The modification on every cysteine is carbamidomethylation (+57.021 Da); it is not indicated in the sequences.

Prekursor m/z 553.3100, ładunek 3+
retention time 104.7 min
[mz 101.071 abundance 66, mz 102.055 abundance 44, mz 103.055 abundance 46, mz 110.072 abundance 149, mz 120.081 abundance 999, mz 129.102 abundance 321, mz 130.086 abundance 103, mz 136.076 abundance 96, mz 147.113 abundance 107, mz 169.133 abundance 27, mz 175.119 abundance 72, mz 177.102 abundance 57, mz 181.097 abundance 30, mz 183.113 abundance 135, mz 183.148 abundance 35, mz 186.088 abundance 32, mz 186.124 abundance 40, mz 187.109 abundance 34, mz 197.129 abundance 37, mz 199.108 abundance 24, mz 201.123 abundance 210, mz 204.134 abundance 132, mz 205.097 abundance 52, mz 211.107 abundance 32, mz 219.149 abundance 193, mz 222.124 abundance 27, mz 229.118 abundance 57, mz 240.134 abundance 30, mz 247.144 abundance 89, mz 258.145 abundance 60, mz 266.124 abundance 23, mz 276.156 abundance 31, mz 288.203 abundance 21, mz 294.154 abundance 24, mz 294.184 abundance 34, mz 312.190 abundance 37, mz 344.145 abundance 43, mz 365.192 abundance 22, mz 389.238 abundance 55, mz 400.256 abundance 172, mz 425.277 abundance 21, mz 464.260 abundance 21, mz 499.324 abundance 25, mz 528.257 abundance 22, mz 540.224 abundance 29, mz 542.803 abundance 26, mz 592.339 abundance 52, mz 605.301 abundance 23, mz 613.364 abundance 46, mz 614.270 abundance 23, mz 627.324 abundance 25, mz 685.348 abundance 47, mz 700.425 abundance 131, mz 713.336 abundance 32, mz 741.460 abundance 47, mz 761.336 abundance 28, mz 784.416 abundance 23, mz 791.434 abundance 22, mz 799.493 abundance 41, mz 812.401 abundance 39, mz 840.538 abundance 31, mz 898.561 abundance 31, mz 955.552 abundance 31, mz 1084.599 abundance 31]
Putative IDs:
1) EVVFVEDVKNVPVGK, probability 0.99
Mods: none
Chemical formula: C76H124N18O23
Precursor error: -0.3 ppm
Matched intensity: 63%
Backbone bonds with an ion: 10 of 14
Organism: Homo sapiens
Observed mass: 1656.908 Da
Marked peaks:
[mz 101.071 abundance 66 annotation unknown, mz 102.055 abundance 44 annotation a1, mz 103.055 abundance 46 annotation unknown, mz 110.072 abundance 149 annotation unknown, mz 120.081 abundance 999 annotation immonium F, mz 129.102 abundance 321 annotation y1-18, mz 130.086 abundance 103 annotation y1-17, mz 136.076 abundance 96 annotation unknown, mz 147.113 abundance 107 annotation y1, mz 169.133 abundance 27 annotation int(VP-28), mz 175.119 abundance 72 annotation unknown, mz 177.102 abundance 57 annotation unknown, mz 181.097 abundance 30 annotation unknown, mz 183.113 abundance 135 annotation unknown, mz 183.148 abundance 35 annotation unknown, mz 186.088 abundance 32 annotation unknown, mz 186.124 abundance 40 annotation y2-18, mz 187.109 abundance 34 annotation y2-17, mz 197.129 abundance 37 annotation int(VP), mz 199.108 abundance 24 annotation unknown, mz 201.123 abundance 210 annotation a2, mz 204.134 abundance 132 annotation y2, mz 205.097 abundance 52 annotation unknown, mz 211.107 abundance 32 annotation b2-18, mz 219.149 abundance 193 annotation int(VF-28), mz 222.124 abundance 27 annotation unknown, mz 229.118 abundance 57 annotation b2, mz 240.134 abundance 30 annotation unknown, mz 247.144 abundance 89 annotation int(VF), mz 258.145 abundance 60 annotation unknown, mz 266.124 abundance 23 annotation unknown, mz 276.156 abundance 31 annotation unknown, mz 288.203 abundance 21 annotation unknown, mz 294.154 abundance 24 annotation unknown, mz 294.184 abundance 34 annotation unknown, mz 312.190 abundance 37 annotation unknown, mz 344.145 abundance 43 annotation int(VED), mz 365.192 abundance 22 annotation unknown, mz 389.238 abundance 55 annotation unknown, mz 400.256 abundance 172 annotation y4, mz 425.277 abundance 21 annotation unknown, mz 464.260 abundance 21 annotation unknown, mz 499.324 abundance 25 annotation y5, mz 528.257 abundance 22 annotation unknown, mz 540.224 abundance 29 annotation unknown, mz 542.803 abundance 26 annotation y10(2+), mz 592.339 abundance 52 annotation y11(2+), mz 605.301 abundance 23 annotation unknown, mz 613.364 abundance 46 annotation y6, mz 614.270 abundance 23 annotation unknown, mz 627.324 abundance 25 annotation unknown, mz 685.348 abundance 47 annotation b6-18, mz 700.425 abundance 131 annotation unknown, mz 713.336 abundance 32 annotation unknown, mz 741.460 abundance 47 annotation y7, mz 761.336 abundance 28 annotation unknown, mz 784.416 abundance 23 annotation unknown, mz 791.434 abundance 22 annotation unknown, mz 799.493 abundance 41 annotation unknown, mz 812.401 abundance 39 annotation unknown, mz 840.538 abundance 31 annotation unknown, mz 898.561 abundance 31 annotation unknown, mz 955.552 abundance 31 annotation y9, mz 1084.599 abundance 31 annotation y10]

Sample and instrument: Material from Homo sapiens was analysed. Conditions of this sample: material: fibroblast cells; treatment: interleukin 1-beta; extract: nuclear protein fraction; method: data-dependent LC-MS/MS, Q Exactive, label-free. Protease used: trypsin. Fragmentation = HCD.